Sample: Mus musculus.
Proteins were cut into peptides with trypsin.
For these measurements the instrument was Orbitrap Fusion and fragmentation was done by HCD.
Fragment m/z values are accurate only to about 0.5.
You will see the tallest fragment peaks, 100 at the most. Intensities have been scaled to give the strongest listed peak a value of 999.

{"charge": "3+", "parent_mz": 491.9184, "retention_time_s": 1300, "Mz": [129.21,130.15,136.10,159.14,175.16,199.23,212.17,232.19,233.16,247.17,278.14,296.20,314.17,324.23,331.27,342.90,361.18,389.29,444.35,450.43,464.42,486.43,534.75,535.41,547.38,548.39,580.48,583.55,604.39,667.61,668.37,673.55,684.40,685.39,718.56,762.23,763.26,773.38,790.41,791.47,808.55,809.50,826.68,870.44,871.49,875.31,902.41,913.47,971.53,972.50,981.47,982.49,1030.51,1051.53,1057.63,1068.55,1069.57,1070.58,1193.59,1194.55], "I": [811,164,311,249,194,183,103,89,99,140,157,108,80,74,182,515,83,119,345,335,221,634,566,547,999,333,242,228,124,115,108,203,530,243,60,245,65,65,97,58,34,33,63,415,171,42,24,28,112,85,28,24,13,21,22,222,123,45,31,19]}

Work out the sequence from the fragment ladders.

From precursor m/z 491.9184 and charge 3+, the neutral mass comes to 1472.733 Da.

y-ion series, C-terminus onward, starting at 19.018 (water plus a proton):
y1 175.16: +156.14 = R
y2 232.19: +57.03 = G
y3 331.27: +99.08 = V
y4 444.35: +113.08 = L/I
y5 547.38: +103.03 = C
y6 684.40: +137.02 = H
y7 870.44: +186.04 = W
y8 971.53: +101.09 = T
y9 1068.55: +97.02 = P
From the final y ion to the whole peptide (MH+): 405.19 = unidentified residues

We read the b series from the N-terminus, starting from a proton (1.007):
b 604.39: +603.38 = unidentified residues
b 790.41: +186.02 = W
b 1030.51: +240.10 = possibly C + H

These singly charged ions give only part of the sequence: [405.19 Da]PTWHCLVGR. Mass does not tell L from I, so L stands for either.

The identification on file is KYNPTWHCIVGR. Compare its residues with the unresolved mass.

405.19: KYN, 405.201 by calculation
Its calculated mass is 1472.735 Da, and the precursor gives 1472.733.

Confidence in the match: 99%
Peaks accounted for: 136.10: imm Y; 159.14: imm W; 175.16: y1; 232.19: y2; 314.17: y3-17; 331.27: y3; 342.90: y6^2+; 444.35: y4; 464.42: b7^2+; 486.43: y8^2+; 534.75: y9^2+; 547.38: y5; 548.39: y5 isotope; 604.39: b5; 673.55: y11^2+; 684.40: y6; 685.39: y6 isotope; 773.38: b6-17; 790.41: b6; 791.47: b6 isotope; 870.44: y7; 871.49: y7 isotope; 971.53: y8; 972.50: y8 isotope; 1030.51: b8; 1051.53: y9-17; 1068.55: y9; 1069.57: y9 isotope